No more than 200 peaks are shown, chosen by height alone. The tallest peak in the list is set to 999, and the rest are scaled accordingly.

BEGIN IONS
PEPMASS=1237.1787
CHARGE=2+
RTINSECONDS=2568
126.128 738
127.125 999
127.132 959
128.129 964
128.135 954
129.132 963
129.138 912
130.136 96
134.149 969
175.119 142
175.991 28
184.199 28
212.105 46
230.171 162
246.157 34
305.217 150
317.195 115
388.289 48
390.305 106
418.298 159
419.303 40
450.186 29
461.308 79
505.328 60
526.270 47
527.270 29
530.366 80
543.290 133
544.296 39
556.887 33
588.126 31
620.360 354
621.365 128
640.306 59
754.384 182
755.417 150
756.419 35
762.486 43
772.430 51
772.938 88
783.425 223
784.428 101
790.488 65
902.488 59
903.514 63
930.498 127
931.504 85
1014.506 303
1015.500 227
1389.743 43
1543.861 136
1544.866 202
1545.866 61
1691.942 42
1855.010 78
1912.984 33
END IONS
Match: [+304.2071]-LSDYFPK[+304.2071]PYPNPEAAR
Estimated confidence: very high, 99%
Modifications: a TMTpro tag on the N-terminus and a TMTpro tag on K7
Formula: C103[13C]14H175N23[15N]4O31
Monoisotopic mass: 2472.3298 Da
Precursor mass error: +5.3 ppm
Bond coverage: 11 of 15
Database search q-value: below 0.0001
Organism: Mus musculus
Neutral mass: 2472.343 Da
Order taken from the database: P6-K7, P8-Y9, P10-N11, P12-E13
Identified fragments:
| m/z | ion |
|---|---|
| 175.119 | y1 |
| 246.157 | y2 |
| 317.195 | y3 |
| 543.290 | y5 |
| 754.384 | y7 |
| 1014.506 | y9 |
| 1543.861 | y11 |
| 772.430 | y11(2+) |
| 418.298 | b1 |
| 505.328 | b2 |
| 620.360 | b3 |
| 783.425 | b4 |
| 930.498 | b5 |
| 526.270 | y5-NH3 |
| 640.306 | y6-NH3 |
| 390.305 | a1 |
| 212.105 | int(PN) |
| 530.366 | int(PK[+304.2071]) |
| 305.217 | whole tag |
| 126.128 | reporter ion |
| 127.125 | reporter ion |
| 127.132 | reporter ion |
| 128.129 | reporter ion |
| 128.135 | reporter ion |
| 129.132 | reporter ion |
| 129.138 | reporter ion |
| 130.136 | reporter ion |
| 134.149 | reporter ion |
| 419.303 | b1 M+1 |
| 527.270 | y5-NH3 M+1 |
| 544.296 | y5 M+1 |
| 621.365 | b3 M+1 |
| 772.938 | y11(2+) M+1 |
| 784.428 | b4 M+1 |
| 931.504 | b5 M+1 |
| 1544.866 | y11 M+1 |
| 1545.866 | y11 M+2 |

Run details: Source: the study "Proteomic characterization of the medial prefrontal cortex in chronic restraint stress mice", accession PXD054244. The sample was taken from Mus musculus. Experimental condition: material: medial prefrontal cortex. Proteins were digested with trypsin. The measurements were made on Orbitrap Fusion Lumos.